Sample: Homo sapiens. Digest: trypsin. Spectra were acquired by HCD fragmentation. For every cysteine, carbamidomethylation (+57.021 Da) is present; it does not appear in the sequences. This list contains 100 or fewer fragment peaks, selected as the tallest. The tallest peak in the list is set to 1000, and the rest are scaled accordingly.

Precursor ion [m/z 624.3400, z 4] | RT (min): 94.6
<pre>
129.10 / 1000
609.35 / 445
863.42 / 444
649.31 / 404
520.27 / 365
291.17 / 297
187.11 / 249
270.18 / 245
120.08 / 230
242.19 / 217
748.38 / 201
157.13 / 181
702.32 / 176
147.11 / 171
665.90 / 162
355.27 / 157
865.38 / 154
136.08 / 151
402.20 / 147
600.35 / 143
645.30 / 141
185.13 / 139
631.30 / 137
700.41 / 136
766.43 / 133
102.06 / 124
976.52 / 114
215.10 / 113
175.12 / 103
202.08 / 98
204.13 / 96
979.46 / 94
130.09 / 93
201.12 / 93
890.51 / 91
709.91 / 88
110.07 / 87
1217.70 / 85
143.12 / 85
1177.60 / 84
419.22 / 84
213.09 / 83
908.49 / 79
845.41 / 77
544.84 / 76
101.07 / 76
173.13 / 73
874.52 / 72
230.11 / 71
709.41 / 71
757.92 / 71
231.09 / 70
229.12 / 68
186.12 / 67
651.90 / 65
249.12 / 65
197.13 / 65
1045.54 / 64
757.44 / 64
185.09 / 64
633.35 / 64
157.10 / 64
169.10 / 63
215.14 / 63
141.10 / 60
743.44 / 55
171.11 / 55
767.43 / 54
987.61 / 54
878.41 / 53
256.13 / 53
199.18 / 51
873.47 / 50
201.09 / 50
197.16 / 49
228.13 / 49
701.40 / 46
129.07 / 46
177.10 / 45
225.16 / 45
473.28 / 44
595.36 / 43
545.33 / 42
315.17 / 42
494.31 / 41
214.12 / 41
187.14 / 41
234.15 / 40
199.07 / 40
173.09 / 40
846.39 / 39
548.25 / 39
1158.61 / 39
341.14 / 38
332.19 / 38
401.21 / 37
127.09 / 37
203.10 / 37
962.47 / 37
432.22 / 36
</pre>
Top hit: IKIPRHELTEISNVDVETQSGK at M+1, fairly confident
Theoretical neutral mass: 2492.3235 Da; Explained intensity: 64%; Bonds covered: 17 of 21; Organism: Homo sapiens; Measured neutral mass: 2493.331 Da (M+1 peak)
Assigned peaks: 101.07 = imm. Q, 102.06 = imm. E, 110.07 = imm. H, 129.10 = y1-H2O, 130.09 = y1-NH3, 147.11 = y1, 173.13 = int. IS-CO, 186.12 = y2-H2O, 187.11 = y2-NH3, 187.14 = int. LT-CO, 197.13 = int. LT-H2O, 201.12 = int. IS, 202.08 = int. SN, 204.13 = y2, 214.12 = int. NV, 215.10 = int. VD, 215.14 = int. LT, 225.16 = b2-NH3, 229.12 = int. VE, 230.11 = int. TQ, 242.19 = b2, 291.17 = y3, 315.17 = int. ISN, 355.27 = b3, 401.21 = y4-H2O, 402.20 = y4-NH3, 419.22 = y4, 473.28 = b12+++, 494.31 = b8++, 520.27 = y5, 544.84 = b9++, 600.35 = b10-H2O++, 609.35 = b10++, 631.30 = y6-H2O, 633.35 = int. PRHEL, 649.31 = y6, 665.90 = b11++, 700.41 = b12-H2O++, 709.41 = b12++, 709.91 = b12++ M+1, 748.38 = y7, 757.44 = b13-H2O++, 757.92 = b13-NH3++, 766.43 = b13++, 863.42 = y8, 874.52 = b7, 987.61 = b8, 1217.70 = b10